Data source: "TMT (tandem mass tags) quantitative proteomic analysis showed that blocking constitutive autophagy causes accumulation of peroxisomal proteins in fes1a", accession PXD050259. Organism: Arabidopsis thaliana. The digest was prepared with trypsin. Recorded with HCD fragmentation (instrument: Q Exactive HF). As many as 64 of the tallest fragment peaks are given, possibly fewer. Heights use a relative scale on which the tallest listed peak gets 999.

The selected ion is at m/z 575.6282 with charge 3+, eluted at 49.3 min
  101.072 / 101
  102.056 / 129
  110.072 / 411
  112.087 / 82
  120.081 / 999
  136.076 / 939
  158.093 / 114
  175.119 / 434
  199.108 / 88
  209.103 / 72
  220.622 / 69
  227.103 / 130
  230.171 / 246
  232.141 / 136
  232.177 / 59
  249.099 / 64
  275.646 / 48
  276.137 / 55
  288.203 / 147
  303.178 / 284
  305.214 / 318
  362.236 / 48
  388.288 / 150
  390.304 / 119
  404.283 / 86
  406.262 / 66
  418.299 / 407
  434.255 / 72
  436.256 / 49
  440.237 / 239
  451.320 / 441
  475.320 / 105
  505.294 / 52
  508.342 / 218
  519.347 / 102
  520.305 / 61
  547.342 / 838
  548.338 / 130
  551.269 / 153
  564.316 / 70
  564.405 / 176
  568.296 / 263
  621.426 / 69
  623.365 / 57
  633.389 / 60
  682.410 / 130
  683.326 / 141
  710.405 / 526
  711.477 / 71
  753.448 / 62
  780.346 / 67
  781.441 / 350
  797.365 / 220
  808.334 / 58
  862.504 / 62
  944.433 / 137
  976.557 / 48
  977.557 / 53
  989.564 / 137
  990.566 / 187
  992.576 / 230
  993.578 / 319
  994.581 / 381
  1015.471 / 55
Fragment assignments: {"y1": 175.119, "y2": 232.141, "y3": 303.178, "y4": 440.237, "y4 2+": 220.622, "y5": 568.296, "y6": 683.326, "y7": 797.365, "y8": 944.433, "y9": 1015.471, "b1": 418.299, "b2": 547.342, "b3": 710.405, "b4": 781.441, "y1-NH3": 158.093, "y5-NH3": 551.269, "y5-NH3 2+": 276.137, "y7-NH3": 780.346, "a1": 390.304, "a2": 519.347, "a3": 682.410, "a4": 753.448, "internal HA": 209.103, "immonium Q": 101.072, "immonium E": 102.056, "immonium H": 110.072, "immonium R-NH3": 112.087, "immonium F": 120.081, "immonium Y": 136.076, "cleaved tag": 305.214}
Best candidate: [TMTpro]-LEYAFNDQHAGR
P(correct): 99%
Could also be: n/a
Mods: a TMTpro tag on the N-terminus
Backbone bonds with an ion: 11 of 11
Observed mass: 1723.863 Da
Order taken from the database: none